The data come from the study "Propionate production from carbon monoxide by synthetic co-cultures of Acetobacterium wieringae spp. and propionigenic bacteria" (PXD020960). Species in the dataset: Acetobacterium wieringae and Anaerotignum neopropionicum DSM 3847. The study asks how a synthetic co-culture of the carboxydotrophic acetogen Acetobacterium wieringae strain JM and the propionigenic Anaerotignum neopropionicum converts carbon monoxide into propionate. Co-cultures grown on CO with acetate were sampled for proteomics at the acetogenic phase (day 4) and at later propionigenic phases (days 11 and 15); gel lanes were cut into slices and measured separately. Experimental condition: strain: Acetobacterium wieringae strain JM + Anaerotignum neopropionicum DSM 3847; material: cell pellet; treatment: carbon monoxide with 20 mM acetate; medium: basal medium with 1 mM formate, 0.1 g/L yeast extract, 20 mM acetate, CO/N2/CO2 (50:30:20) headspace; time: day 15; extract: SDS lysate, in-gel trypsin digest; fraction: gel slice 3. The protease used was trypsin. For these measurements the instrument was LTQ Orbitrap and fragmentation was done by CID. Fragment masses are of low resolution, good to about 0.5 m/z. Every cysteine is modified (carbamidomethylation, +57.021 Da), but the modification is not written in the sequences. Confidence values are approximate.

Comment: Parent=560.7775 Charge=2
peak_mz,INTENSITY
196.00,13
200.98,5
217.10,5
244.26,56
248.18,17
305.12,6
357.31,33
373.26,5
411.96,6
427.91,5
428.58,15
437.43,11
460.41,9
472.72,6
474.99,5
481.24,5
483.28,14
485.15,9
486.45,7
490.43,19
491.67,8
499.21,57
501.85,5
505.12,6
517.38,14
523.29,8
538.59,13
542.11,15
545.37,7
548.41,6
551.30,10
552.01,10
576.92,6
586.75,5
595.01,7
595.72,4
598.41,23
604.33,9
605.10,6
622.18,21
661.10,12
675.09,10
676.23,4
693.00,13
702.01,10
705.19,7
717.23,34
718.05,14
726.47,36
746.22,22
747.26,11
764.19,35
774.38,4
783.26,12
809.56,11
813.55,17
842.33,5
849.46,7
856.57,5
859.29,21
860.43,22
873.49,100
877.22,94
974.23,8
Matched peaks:
- 244.26: y2
- 248.18: b2
- 357.31: y3
- 437.43: y8++
- 499.21: y5
- 505.12: b4-H2O
- 517.38: y9++
- 523.29: b4
- 552.01: parent-H2O++
- 598.41: y6
- 604.33: b5-H2O
- 622.18: b5
- 726.47: y7
- 746.22: b7-H2O
- 764.19: b7
- 849.46: a8
- 856.57: y8-NH3
- 859.29: b8-H2O
- 860.43: b8-NH3
- 873.49: y8
- 877.22: b8
Matches:
* SCM[+15.9949]QVAALPK	secure, 99%
Mods: oxidation on M3; Mass error: -1.1 ppm; Bonds covered: 7 of 9; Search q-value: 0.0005; Observed mass: 1119.540 Da; Residues the ladder does not order: P9-K10